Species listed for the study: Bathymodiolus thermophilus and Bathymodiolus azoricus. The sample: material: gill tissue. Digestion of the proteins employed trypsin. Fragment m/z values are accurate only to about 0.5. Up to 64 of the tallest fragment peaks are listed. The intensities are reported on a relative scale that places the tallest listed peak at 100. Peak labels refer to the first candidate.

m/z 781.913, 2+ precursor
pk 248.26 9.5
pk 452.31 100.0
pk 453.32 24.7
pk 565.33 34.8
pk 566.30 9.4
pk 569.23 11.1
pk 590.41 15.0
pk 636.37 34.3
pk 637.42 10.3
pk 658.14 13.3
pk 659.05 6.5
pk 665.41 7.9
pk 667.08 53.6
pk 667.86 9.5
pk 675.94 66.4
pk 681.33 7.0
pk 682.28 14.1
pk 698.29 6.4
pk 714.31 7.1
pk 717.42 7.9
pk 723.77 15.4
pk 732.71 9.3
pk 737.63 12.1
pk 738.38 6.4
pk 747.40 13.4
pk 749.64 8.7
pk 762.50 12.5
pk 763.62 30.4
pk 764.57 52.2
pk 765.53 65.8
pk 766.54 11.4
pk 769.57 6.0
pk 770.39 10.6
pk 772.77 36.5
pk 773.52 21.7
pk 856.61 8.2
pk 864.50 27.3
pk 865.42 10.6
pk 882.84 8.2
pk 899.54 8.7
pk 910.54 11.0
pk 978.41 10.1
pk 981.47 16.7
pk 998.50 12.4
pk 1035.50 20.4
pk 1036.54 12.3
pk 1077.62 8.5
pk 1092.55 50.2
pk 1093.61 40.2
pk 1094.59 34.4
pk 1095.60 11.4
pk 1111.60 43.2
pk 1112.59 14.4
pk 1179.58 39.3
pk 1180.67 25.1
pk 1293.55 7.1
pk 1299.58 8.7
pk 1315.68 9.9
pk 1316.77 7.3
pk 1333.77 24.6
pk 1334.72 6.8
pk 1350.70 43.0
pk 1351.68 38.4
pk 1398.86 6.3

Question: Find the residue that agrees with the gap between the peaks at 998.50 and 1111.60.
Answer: The gap amounts to 113.10; the matching residue is leucine or isoleucine (L/I) at residue mass 113.08.

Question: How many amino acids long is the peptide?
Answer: Residue count: 16.

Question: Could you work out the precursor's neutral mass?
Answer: With 1.00728 as the proton mass, (m/z − 1.00728) × 2 = 1561.811 Da.

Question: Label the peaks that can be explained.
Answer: y2 +TK (248.26) | y4 +GF (452.31) | y5 +I (565.33) | y6 +A (636.37) | y7 +E (765.53) | y8 +V (864.50) | y9 +N (978.41) | y10 +G (1035.50) | y11 +G (1092.55) | y12 +S (1179.58) | y12(2+) (590.41) | y13 +N (1293.55) | y14 +G (1350.70) | y14(2+) (675.94) | y15(2+) +I (732.71) | b11 (998.50) | b12 +I (1111.60) | b14 +GF (1315.68) | y7-H2O (747.40) | b8-H2O (681.33) | b8-NH3 (682.28) | b11-NH3 (981.47) | b15-H2O (1398.86) | a9 (770.39) | p-H2O(2+) (772.77) | y5 13C (566.30) | y6 13C (637.42) | y7 13C (766.54) | y8 13C (865.42) | y10 13C (1036.54) | y11 13C (1093.61) | b12 13C (1112.59) | y12 13C (1180.67) | b14 13C (1316.77) | y14 13C (1351.68)

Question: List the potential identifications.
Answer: VIGNSGGNVEAIGFTK, probability 0.99

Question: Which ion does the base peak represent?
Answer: The peak at m/z 452.31 is y4: the last 4 residues (GFTK), charge 1+.

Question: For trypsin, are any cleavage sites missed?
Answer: None present.